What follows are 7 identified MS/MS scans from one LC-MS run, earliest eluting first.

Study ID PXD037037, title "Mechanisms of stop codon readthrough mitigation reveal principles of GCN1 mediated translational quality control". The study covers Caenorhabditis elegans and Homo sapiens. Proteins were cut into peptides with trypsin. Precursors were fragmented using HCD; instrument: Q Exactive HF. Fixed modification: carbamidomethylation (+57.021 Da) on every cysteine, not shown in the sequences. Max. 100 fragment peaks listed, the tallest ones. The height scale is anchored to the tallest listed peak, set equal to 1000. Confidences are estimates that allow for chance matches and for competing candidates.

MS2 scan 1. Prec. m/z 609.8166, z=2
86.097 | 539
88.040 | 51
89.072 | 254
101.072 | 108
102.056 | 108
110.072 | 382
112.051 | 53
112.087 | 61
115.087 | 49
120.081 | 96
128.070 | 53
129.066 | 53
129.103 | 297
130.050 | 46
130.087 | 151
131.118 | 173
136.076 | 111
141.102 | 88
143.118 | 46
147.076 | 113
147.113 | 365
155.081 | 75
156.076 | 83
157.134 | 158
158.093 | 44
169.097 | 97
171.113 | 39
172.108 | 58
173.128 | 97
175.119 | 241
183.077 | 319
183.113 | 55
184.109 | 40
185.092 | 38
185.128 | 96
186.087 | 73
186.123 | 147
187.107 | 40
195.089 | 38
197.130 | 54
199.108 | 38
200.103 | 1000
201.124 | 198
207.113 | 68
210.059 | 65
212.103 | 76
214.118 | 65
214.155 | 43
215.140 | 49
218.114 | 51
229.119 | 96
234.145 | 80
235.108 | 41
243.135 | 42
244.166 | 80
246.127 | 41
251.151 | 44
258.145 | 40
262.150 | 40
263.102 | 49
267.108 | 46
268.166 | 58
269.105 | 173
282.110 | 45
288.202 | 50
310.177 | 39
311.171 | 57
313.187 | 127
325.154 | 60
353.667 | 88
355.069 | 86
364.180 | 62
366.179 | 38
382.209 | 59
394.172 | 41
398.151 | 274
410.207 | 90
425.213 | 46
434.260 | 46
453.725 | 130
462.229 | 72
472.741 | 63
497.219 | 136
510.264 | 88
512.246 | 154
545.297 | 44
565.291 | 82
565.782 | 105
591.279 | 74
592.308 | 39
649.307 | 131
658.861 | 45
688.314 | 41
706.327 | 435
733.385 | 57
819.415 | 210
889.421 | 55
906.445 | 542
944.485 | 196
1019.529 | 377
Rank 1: AQLSLGHSYSR [high]
Precursor mass error: +2.8 ppm | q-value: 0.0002 | Protein's organism: Caenorhabditis elegans | Observed mass: 1217.619 Da
Fragment matches:
- imm(L/I), 86.10
- imm(Q), 101.07
- imm(H), 110.07
- imm(R-NH3), 112.09
- imm(Y), 136.08
- internal LG-CO, 143.12
- y1-NH3, 158.09
- internal LG, 171.11
- a2, 172.11
- internal LS-CO, 173.13
- y1, 175.12
- b2-NH3, 183.08
- internal LS-H2O, 183.11
- internal GH, 195.09
- b2, 200.10
- internal LS, 201.12
- internal SLG, 258.15
- y2, 262.15
- b3, 313.19
- y5++, 325.15
- y6++, 353.67
- b4-H2O, 382.21
- y7++, 410.21
- y3, 425.21
- y8++, 453.73
- y9++, 510.26
- y4, 512.25
- y10-H2O++, 565.29
- y10-NH3++, 565.78
- y5, 649.31
- y6-H2O, 688.31
- y6, 706.33
- y7, 819.42
- y8-NH3, 889.42
- y8, 906.45
- y9, 1019.53

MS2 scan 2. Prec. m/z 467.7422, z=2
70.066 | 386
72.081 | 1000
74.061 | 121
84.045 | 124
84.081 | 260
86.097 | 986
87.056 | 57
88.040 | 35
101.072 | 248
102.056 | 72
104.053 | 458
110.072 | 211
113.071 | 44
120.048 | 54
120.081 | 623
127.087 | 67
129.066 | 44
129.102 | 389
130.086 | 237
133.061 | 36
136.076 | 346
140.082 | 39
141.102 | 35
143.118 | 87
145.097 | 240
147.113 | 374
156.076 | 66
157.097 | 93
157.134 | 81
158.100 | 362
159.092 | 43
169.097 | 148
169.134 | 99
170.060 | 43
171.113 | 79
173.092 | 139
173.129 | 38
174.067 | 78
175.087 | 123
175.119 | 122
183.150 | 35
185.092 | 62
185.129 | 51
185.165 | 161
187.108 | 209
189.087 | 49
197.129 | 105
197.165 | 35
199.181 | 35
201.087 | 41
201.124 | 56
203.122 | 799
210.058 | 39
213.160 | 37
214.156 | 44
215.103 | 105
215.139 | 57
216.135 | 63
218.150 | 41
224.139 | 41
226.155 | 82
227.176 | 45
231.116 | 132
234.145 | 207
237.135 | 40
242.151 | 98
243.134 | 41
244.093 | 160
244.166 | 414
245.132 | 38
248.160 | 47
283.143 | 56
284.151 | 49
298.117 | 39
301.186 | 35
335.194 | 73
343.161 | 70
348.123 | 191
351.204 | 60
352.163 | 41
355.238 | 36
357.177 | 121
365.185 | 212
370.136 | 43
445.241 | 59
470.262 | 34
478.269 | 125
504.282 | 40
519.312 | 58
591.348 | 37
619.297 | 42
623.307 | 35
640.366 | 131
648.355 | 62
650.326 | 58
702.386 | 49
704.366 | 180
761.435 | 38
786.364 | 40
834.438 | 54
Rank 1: MVAEM[Oxidation]IPK [high]
Precursor mass error: +3.7 ppm | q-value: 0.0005 | Protein's organism: Caenorhabditis elegans | Observed mass: 933.470 Da
Fragment matches:
- imm(P), 70.07
- imm(V), 72.08
- imm(E-H2O), 84.05
- imm(K-NH3), 84.08
- imm(L/I), 86.10
- imm(E), 102.06
- imm(M), 104.05
- y1-H2O, 129.10
- y1-NH3, 130.09
- y1, 147.11
- a2, 203.12
- y2-H2O, 226.16
- b2, 231.12
- y2, 244.17
- internal AEM[Oxidation], 348.12
- y4, 504.28
- y6-CH4SO, 640.37
- y6, 704.37

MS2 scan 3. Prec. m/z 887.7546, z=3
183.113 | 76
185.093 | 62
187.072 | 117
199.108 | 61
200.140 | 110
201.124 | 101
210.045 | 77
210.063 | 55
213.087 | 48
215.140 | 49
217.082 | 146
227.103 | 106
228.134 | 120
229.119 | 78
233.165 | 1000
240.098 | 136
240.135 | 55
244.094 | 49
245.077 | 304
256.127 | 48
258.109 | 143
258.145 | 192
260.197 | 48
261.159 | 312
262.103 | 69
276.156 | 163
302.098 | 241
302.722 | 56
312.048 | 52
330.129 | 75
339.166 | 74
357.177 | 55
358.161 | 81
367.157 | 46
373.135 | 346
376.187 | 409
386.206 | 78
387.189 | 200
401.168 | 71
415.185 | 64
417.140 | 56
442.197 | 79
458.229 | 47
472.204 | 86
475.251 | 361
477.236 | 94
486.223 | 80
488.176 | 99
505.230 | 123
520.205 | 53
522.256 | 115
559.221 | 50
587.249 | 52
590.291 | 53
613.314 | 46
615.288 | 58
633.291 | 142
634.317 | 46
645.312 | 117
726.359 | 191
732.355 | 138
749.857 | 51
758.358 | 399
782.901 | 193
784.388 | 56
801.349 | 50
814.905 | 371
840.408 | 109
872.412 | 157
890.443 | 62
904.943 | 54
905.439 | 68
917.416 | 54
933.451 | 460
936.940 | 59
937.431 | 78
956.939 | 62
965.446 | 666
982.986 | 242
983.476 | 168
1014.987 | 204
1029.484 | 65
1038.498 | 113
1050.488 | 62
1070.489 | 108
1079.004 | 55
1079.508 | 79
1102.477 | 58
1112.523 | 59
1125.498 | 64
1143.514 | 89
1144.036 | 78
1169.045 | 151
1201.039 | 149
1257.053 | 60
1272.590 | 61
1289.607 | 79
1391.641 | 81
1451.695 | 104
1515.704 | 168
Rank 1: FLDEQVGEDLPEPVRAEM[Oxidation]DAQEK [high]
Precursor mass error: +5.4 ppm | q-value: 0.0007 | Protein's organism: Caenorhabditis elegans | Observed mass: 2660.242 Da
Fragment matches:
- internal GE, 187.07
- internal PE-CO, 199.11
- internal QV-CO, 200.14
- internal LD-CO, 201.12
- internal DE-CO, 217.08
- internal PE, 227.10
- internal QV, 228.13
- internal LD, 229.12
- a2, 233.17
- internal EQ-H2O, 240.10
- internal DE, 245.08
- internal EQ, 258.11
- y2-H2O, 258.15
- b2, 261.16
- y2, 276.16
- internal GED, 302.10
- internal EQV-H2O, 339.17
- internal EQV, 357.18
- internal LDE, 358.16
- internal DEQ, 373.14
- b3, 376.19
- y3-H2O, 386.21
- y3-NH3, 387.19
- internal VGED, 401.17
- internal GEDL, 415.19
- y4-NH3, 458.23
- internal DEQV, 472.20
- y4, 475.25
- a4, 477.24
- internal LDEQ, 486.22
- b4, 505.23
- y11-CH4SO++, 613.31
- b5, 633.29
- y11++, 645.31
- y13-CH4SO++, 726.36
- b6, 732.36
- y13++, 758.36
- y14-CH4SO++, 782.90
- y14++, 814.91
- y15++, 872.41
- y17-CH4SO++, 933.45
- y16++, 936.94
- y17-NH3++, 956.94
- y17++, 965.45
- y18-CH4SO++, 982.99
- y18++, 1014.99
- y19-NH3++, 1070.49
- y19++, 1079.00
- y19++ isotope, 1079.51
- y21-CH4SO++, 1169.05
- y21++, 1201.04
- y11-NH3, 1272.59
- y11, 1289.61
- y13, 1515.70

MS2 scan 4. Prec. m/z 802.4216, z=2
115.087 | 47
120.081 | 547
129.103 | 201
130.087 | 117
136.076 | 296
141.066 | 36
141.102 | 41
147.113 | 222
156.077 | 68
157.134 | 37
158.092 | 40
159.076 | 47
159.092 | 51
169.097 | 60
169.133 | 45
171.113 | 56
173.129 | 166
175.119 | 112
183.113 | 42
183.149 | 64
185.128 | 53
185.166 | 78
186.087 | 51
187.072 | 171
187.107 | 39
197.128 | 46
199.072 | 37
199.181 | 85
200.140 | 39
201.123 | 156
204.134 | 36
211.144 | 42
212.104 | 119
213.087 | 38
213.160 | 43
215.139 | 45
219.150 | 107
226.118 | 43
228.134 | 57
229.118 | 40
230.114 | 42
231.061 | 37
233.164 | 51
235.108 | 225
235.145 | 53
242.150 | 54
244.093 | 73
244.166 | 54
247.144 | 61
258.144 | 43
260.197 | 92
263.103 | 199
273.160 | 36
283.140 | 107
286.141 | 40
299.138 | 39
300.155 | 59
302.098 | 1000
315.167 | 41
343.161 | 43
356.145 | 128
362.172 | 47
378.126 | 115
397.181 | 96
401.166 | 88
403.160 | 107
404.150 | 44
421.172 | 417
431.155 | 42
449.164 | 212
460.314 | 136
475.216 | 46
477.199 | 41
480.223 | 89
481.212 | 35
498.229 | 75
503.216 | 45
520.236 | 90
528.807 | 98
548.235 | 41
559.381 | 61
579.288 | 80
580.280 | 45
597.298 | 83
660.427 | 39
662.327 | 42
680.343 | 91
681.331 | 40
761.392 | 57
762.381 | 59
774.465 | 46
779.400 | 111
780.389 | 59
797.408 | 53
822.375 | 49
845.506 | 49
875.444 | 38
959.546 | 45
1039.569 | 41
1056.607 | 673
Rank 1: ADDFVPNANTVTVLK [high]
Precursor mass error: +2.1 ppm | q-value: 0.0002 | Protein's organism: Caenorhabditis elegans | Observed mass: 1602.829 Da
Fragment matches:
- imm(F), 120.08
- y1-H2O, 129.10
- y1-NH3, 130.09
- y1, 147.11
- a2, 159.08
- b2, 187.07
- y2, 260.20
- internal PNA, 283.14
- b3, 302.10
- internal NTV, 315.17
- internal DFV, 362.17
- internal PNAN, 397.18
- a4, 421.17
- b4-H2O, 431.16
- b4, 449.16
- y4, 460.31
- internal DDFV, 477.20
- internal PNANT, 498.23
- y10++, 528.81
- b5, 548.24
- y5, 559.38
- internal PNANTV, 597.30
- y6, 660.43
- y7, 774.47
- y8, 845.51
- y9, 959.55
- y10-NH3, 1039.57
- y10, 1056.61

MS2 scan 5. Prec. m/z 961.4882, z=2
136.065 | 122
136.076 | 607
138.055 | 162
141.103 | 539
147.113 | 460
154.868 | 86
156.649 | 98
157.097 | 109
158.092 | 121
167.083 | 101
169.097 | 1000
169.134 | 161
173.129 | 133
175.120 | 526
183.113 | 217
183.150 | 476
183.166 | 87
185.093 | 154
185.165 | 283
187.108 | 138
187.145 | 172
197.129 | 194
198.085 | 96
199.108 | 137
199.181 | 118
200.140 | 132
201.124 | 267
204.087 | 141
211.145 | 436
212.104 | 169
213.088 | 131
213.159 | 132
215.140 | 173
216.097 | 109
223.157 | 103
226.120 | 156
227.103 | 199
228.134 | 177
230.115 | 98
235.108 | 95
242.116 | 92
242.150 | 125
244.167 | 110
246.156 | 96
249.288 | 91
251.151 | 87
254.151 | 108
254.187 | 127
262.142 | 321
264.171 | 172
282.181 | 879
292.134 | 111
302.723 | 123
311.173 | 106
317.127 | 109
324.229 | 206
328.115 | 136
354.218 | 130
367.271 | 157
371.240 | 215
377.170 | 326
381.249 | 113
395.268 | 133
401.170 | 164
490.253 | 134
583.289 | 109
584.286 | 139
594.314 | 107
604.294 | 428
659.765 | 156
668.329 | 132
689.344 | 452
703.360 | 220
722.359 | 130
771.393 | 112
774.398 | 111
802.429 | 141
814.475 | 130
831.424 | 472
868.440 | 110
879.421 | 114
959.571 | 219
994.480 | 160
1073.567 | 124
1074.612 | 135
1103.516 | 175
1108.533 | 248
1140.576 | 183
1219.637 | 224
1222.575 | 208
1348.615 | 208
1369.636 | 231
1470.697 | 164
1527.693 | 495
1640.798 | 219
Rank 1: APLLGTFNNYGAVNLDDK [high]
Precursor mass error: +1.9 ppm | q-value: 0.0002 | Protein's organism: Caenorhabditis elegans | Observed mass: 1920.962 Da
Fragment matches:
- imm(Y), 136.08
- a2, 141.10
- y1, 147.11
- b2, 169.10
- internal PL-CO, 183.15
- internal NL-CO, 200.14
- internal PL, 211.15
- internal NL, 228.13
- a3, 254.19
- y2, 262.14
- b3-H2O, 264.17
- b3, 282.18
- internal PLL, 324.23
- a4, 367.27
- y3, 377.17
- internal PLLG, 381.25
- b4, 395.27
- y4, 490.25
- y5, 604.29
- y6, 703.36
- y7, 774.40
- y8, 831.42
- y16-H2O++, 868.44
- y9, 994.48
- y10, 1108.53
- y11, 1222.58
- y12, 1369.64
- y13, 1470.70
- y14, 1527.69
- y15, 1640.80

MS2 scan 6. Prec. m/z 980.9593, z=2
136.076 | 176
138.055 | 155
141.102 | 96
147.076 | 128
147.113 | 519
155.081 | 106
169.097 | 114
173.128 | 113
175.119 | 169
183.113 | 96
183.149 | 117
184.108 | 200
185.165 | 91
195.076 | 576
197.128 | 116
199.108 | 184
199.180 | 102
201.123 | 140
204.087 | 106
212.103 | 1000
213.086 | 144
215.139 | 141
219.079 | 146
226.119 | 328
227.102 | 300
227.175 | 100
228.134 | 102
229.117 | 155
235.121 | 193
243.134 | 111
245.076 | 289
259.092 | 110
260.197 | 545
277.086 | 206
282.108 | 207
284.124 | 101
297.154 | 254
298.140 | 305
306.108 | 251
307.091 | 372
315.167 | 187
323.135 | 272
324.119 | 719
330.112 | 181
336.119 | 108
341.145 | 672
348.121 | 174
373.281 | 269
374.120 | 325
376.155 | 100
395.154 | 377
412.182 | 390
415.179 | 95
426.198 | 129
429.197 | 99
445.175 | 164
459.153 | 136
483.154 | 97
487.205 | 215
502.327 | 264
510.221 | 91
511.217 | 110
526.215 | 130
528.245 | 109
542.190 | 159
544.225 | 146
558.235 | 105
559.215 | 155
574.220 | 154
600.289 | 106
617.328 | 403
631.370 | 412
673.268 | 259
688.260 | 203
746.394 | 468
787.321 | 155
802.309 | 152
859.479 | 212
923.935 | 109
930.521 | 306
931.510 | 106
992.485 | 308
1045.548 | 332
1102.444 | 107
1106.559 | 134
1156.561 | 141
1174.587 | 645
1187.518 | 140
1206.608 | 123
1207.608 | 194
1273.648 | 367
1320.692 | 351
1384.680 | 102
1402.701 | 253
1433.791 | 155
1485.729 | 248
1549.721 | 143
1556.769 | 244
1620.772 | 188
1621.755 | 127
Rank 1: NPEAM[Oxidation]EVEDAIDEEILK [high]
Precursor mass error: +2.9 ppm | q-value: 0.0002 | Protein's organism: Caenorhabditis elegans | Observed mass: 1959.904 Da
Fragment matches:
- y1, 147.11
- a2, 184.11
- b2-NH3, 195.08
- internal PE-CO, 199.11
- internal IL-CO, 199.18
- internal EV-CO, 201.12
- b2, 212.10
- internal EI-CO, 215.14
- internal AM[Oxidation], 219.08
- internal PE, 227.10
- internal IL, 227.18
- internal EV, 229.12
- internal EI, 243.13
- internal ED, 245.08
- internal EE, 259.09
- y2, 260.20
- internal M[Oxidation]E, 277.09
- internal PEA, 298.14
- b3-H2O, 323.14
- b3-NH3, 324.12
- internal EAM[Oxidation]-H2O, 330.11
- b3, 341.15
- internal EAM[Oxidation], 348.12
- y3, 373.28
- internal DEE, 374.12
- internal M[Oxidation]EV, 376.16
- b4-NH3, 395.15
- b4, 412.18
- internal EDAI, 429.20
- internal PEAM[Oxidation], 445.18
- internal IDEE, 487.21
- y4, 502.33
- b5-NH3, 542.19
- b5, 559.22
- internal PEAM[Oxidation]E, 574.22
- y5, 631.37
- b6, 688.26
- y6, 746.39
- b7, 787.32
- y7, 859.48
- y16++, 923.94
- y8, 930.52
- y9, 1045.55
- b10, 1102.44
- y10-H2O, 1156.56
- y10, 1174.59
- y11, 1273.65
- y12-H2O, 1384.68
- y12, 1402.70
- y13-CH4SO, 1485.73
- y13, 1549.72
- y14-CH4SO, 1556.77
- y14, 1620.77

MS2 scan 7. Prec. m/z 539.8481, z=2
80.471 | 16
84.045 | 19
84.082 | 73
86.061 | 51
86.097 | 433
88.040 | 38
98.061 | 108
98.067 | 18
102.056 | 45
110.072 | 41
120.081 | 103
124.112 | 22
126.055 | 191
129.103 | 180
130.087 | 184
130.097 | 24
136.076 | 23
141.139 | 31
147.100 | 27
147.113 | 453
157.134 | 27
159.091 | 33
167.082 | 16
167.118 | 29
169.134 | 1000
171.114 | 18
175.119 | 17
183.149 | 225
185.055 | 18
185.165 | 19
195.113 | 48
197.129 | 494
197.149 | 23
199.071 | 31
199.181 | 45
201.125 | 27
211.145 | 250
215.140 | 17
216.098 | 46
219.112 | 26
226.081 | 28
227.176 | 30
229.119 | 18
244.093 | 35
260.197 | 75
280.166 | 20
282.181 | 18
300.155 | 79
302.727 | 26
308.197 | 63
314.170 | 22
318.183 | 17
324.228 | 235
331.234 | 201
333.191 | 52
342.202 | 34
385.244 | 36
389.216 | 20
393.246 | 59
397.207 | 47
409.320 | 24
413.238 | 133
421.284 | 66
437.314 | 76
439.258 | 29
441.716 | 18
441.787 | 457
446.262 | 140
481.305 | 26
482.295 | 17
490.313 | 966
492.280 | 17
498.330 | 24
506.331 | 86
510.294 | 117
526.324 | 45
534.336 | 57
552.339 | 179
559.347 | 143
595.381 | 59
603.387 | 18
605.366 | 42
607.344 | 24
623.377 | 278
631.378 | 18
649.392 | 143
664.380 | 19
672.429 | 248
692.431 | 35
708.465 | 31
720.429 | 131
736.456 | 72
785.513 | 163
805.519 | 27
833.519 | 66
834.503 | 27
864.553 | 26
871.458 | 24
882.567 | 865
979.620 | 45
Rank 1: VPPLLLDAIK [high]
Precursor mass error: +1.7 ppm | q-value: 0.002 | Protein's organism: Caenorhabditis elegans | Observed mass: 1077.682 Da
Fragment matches:
- imm(K-NH3), 84.08
- imm(L/I), 86.10
- imm(D), 88.04
- y1-H2O, 129.10
- y1-NH3, 130.09
- y1, 147.11
- internal PP-CO, 167.12
- a2, 169.13
- internal PL-CO, 183.15
- internal PP, 195.11
- b2, 197.13
- internal LL-CO, 199.18
- internal LD-CO, 201.13
- internal PL, 211.15
- internal LL, 227.18
- internal LD, 229.12
- y2, 260.20
- internal LDA, 300.16
- internal PPL, 308.20
- internal PLL, 324.23
- y3, 331.23
- internal LLD, 342.20
- internal LLDA, 413.24
- internal PPLL, 421.28
- internal PLLL, 437.31
- y8++, 441.79
- y4, 446.26
- y9-H2O++, 481.31
- y9++, 490.31
- internal PLLLD, 552.34
- y5, 559.35
- internal PLLLDA, 623.38
- internal PPLLLD, 649.39
- y6, 672.43
- y7, 785.51
- y8-H2O, 864.55
- y8, 882.57
- y9, 979.62